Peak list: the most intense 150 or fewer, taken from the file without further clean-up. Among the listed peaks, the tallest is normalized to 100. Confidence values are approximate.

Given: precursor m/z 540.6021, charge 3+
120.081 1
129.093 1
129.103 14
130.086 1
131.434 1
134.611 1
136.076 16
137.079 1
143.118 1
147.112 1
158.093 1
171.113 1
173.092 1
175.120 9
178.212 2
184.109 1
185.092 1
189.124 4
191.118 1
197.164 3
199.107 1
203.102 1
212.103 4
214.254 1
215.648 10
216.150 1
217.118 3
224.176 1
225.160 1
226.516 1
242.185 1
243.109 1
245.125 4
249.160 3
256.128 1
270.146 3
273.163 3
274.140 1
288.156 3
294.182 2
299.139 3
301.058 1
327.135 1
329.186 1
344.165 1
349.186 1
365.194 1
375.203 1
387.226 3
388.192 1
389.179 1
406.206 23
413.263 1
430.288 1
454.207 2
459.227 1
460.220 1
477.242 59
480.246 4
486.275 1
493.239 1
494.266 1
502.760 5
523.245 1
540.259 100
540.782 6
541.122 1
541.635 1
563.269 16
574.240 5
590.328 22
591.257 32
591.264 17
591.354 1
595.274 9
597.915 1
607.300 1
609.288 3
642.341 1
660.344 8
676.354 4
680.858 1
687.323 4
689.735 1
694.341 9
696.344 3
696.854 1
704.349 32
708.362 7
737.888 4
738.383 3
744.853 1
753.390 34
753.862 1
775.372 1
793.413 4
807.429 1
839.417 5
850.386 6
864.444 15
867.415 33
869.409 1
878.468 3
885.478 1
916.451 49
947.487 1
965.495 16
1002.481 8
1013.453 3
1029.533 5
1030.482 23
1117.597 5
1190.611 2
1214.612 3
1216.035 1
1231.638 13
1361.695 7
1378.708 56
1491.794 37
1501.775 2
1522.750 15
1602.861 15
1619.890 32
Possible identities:
1. PNQNHIYYIAGSSR [near certain]
Formula: C71H106N22O22 | Theoretical neutral mass: 1618.7852 Da | Error: -0.5 ppm | Explained intensity: 46% | Cleavages seen: 11 of 13 | Measured neutral mass: 1618.784 Da | Order taken from the database: Q3-N4
Peak identities:
imm Y	136.076
imm Y 13C	137.079
y1-NH3+	158.093
y1+	175.120
a2+	184.109
b2+	212.103
internal NQ	243.109
y2-NH3+	245.125
internal YY-CO	299.139
internal YY	327.135
internal IAGS	329.186
b6-NH3++	344.165
y3+	349.186
internal NHI	365.194
y4-H2O+	388.192
y4-NH3+	389.179
y4+	406.206
b4+	454.207
y5-H2O+	459.227
y5-NH3+	460.220
y5+	477.242
b9-H2O++	563.269
b5-NH3+	574.240
y6+	590.328
b5+	591.264
a6+	676.354
b6-NH3+	687.323
y12-NH3++	696.344
b6+	704.349
y7+	753.390
a7+	839.417
b7-NH3+	850.386
b7+	867.415
y8+	916.451
a8+	1002.481
b8-NH3+	1013.453
y9+	1029.533
b8+	1030.482
b10+	1214.612
y13+	1522.750

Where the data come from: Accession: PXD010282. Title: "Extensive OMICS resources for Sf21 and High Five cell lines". Species listed for the study: Spodoptera frugiperda and Trichoplusia ni. The sample: strain: High Five; material: cells; extract: tryptic peptides, high pH reversed-phase prefractionated; method: MaxQuant Andromeda peak list, HCD FTMS. Enzymatic digestion was performed using trypsin. Multiply charged fragments may be listed at their singly charged m/z, since the data were charge-deconvoluted.